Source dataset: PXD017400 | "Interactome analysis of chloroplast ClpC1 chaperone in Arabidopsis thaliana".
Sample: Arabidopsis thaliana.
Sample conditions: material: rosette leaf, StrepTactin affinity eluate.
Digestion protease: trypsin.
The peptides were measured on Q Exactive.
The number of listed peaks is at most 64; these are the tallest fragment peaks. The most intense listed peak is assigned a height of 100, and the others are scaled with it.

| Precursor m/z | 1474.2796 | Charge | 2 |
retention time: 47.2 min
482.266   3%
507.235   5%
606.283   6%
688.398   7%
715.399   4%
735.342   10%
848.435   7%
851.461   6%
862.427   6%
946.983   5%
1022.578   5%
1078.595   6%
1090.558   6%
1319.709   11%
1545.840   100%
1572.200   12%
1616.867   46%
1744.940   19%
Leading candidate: LLEPVYM(ox)VEIQAPEGALGGIYSVLNQK (good)
Precursor error: +1.2 ppm
Share of listed intensity explained: 84%
Bond coverage: 10 of 26
Fragment assignments:
y15 1545.84
y16 1616.87
y17 1744.94
y13 1319.71
internal PVYM(ox)VE 735.34
y6 688.40
y7 851.46
b9 1090.56
y10 1078.60
b7 862.43
b6 715.40